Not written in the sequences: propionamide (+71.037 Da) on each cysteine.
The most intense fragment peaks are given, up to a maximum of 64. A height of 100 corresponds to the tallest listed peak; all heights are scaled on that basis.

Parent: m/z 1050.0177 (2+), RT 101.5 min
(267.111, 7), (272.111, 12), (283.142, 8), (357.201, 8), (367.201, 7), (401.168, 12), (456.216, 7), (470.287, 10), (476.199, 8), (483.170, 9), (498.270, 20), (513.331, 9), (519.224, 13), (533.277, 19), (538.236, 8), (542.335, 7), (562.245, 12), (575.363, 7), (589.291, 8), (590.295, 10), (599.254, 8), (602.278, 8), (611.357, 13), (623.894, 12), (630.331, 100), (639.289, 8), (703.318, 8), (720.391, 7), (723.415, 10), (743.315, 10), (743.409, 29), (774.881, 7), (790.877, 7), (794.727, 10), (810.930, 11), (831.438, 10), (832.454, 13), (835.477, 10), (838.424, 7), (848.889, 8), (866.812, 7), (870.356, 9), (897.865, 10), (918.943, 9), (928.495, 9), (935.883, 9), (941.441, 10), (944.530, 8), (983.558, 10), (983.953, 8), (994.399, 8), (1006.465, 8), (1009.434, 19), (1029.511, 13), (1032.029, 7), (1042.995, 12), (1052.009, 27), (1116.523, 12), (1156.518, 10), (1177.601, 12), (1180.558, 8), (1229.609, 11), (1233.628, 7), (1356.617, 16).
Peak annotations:
y4	533.277
b5	538.236
y5	630.331
y6	743.409
b9	1009.434
b12	1356.617
Best candidate: GM[Oxidation]YGIENEVFLSLPCILN, 0.85
Modifications: oxidation on M2
Formula: C94H147N21O29S2
Calculated mass: 2098.0115 Da
Precursor mass error: +4.5 ppm
Intensity explained: 25%
Backbone bonds with an ion: 5 of 17
Precursor neutral mass: 2098.021 Da
Cleavage: one end was not made by the enzyme
Order not fixed by the main ion series: G1-I5, E6-V9, F10-S12, C15-N18

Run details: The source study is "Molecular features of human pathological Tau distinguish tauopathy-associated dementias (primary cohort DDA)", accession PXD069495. The sample was sourced from Homo sapiens. The proteins underwent trypsin digestion. For these measurements the instrument was timsTOF Pro.